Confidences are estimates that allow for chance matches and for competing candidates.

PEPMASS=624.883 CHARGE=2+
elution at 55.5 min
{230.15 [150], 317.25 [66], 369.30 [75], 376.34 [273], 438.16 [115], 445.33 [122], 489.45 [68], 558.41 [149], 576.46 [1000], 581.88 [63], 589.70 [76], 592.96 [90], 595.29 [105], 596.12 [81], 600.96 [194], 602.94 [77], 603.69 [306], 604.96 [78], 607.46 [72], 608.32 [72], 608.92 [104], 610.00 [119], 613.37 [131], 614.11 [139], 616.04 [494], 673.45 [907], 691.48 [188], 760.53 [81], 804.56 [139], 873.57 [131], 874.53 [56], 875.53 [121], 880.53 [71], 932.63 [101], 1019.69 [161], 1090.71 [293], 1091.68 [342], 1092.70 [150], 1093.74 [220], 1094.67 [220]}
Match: [+229.1629]-SQLDSLK[+229.1629] - very strong, 99%
Modified residues: a TMT 6/10/11-plex tag on the N-terminus and a TMT 6/10/11-plex tag on K7 | Formula: C49[13C]8H99N11[15N]2O17 | Intensity explained: 51% | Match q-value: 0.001 | Protein's organism: Homo sapiens | Order not fixed by the main ion series: none
Fragment assignments:
576.46  y3+
673.45  b4+
616.04  prec-H2O++
376.34  y1+
691.48  y4+
558.41  b3+
804.56  y5+
873.57  b6+
445.33  b2+
932.63  y6+
760.53  b5+
489.45  y2+
317.25  b1+
874.53  b6+ 13C

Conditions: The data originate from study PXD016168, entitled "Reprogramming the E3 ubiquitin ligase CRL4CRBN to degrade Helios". The sample originates from Homo sapiens. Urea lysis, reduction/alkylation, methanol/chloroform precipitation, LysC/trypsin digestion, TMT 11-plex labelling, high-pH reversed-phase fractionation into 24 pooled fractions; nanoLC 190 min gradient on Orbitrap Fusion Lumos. Digested with trypsin. Recorded with CID fragmentation (instrument: Orbitrap Fusion Lumos). Fragment masses are of low resolution, good to about 0.5 m/z.